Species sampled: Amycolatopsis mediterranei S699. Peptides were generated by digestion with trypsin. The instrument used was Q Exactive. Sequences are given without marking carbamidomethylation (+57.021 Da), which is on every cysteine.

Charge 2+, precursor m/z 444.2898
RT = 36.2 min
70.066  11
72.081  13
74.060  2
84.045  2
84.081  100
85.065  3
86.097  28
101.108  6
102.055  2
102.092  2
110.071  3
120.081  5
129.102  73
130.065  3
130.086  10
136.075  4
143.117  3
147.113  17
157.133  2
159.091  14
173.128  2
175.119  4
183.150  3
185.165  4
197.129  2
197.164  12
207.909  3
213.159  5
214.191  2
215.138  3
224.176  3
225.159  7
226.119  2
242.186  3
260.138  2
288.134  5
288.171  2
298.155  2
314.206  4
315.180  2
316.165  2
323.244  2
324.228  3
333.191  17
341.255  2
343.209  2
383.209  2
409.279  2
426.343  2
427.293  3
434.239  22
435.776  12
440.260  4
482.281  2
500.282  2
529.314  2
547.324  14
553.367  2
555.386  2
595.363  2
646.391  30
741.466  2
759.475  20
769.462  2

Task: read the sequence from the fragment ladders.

Precursor record: m/z 444.2898 | charge 2+ | neutral mass 886.565 Da.

y ions in order from the C-terminus, measured from water plus a proton (19.018):
y1 147.113: +128.095 = K
y2 333.191: +186.078 = W
y3 434.239: +101.048 = T
y4 547.324: +113.085 = L/I
y5 646.391: +99.067 = V
y6 759.475: +113.084 = L/I
Step from the final y ion to the whole peptide (MH+): 128.10 = K

The b ions, taken from the N-terminus, build up from a proton (1.007):
b2 242.186: +241.179 = perhaps K + L/I (order unknown)
b3 341.255: +99.069 = V
b5 555.386: +214.131 = perhaps L/I + T (order unknown)
b6 741.466: +186.080 = W
Between the last b ion and the whole peptide (MH+ - H2O): 128.10 = K

Record: peptide KLVITWK, matched; mass 886.564 Da, calculated. These steps cannot tell L from I.

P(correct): 99%
Assignments: 147.113 = y1, 333.191 = y2, 434.239 = y3, 547.324 = y4, 646.391 = y5, 759.475 = y6, 242.186 = b2, 341.255 = b3, 555.386 = b5, 741.466 = b6, 129.102 = y1-H2O, 130.086 = y1-NH3, 315.180 = y2-H2O, 316.165 = y2-NH3, 529.314 = y4-H2O, 224.176 = b2-H2O, 225.159 = b2-NH3, 323.244 = b3-H2O, 324.228 = b3-NH3, 101.108 = a1, 214.191 = a2, 435.776 = precursor-NH3++, 185.165 = internal LV-CO, 197.129 = internal IT-H2O, 213.159 = internal LV, 215.138 = internal IT, 260.138 = internal TW-CO, 288.134 = internal TW, 314.206 = internal VIT, 427.293 = internal LVIT, 72.081 = Imm-V, 74.060 = Imm-T, 84.081 = Imm-K-NH3, 86.097 = Imm-L/I, 159.091 = Imm-W